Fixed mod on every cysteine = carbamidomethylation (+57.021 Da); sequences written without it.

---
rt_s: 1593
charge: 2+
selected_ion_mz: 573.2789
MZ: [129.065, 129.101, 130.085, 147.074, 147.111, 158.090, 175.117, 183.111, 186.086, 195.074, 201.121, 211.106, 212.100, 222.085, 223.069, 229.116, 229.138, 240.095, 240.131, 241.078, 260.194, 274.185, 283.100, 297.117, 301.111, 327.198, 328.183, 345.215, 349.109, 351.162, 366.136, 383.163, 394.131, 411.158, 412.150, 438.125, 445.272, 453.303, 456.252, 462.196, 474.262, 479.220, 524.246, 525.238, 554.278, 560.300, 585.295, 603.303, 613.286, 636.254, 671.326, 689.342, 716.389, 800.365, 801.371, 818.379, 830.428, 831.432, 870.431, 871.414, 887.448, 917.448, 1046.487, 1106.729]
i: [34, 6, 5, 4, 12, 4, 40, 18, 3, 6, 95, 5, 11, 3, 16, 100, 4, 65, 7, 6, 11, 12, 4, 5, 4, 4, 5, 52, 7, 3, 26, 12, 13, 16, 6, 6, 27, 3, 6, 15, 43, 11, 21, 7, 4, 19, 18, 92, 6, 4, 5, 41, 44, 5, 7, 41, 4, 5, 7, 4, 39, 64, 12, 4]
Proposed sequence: EQGNIEEAVR as its M+1 isotope
Certainty: 0.90
Chemical formula: C46H77N15O19
Share of listed intensity explained: 36%
Protein: UDP-N-acetylglucosamine--peptide N-acetylglucosaminyltransferase 110 kDa subunit (OGT, O15294)
Position in protein: 339-348
Measured neutral mass: 1144.543 Da (M+1 peak)
Peak labels: 158.09 y1-NH3, 175.12 y1, 240.10 b2-H2O, 241.08 b2-NH3, 274.19 y2, 297.12 b3-H2O, 411.16 b4-H2O, 456.25 y4-H2O, 474.26 y4, 524.25 b5-H2O, 585.30 y5-H2O, 603.30 y5, 716.39 y6, 830.43 y7, 831.43 y7 M+1, 870.43 y8-NH3, 887.45 y8

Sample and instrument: The sample originates from Homo sapiens. Digestion of the proteins employed trypsin. MS/MS fragmentation: HCD.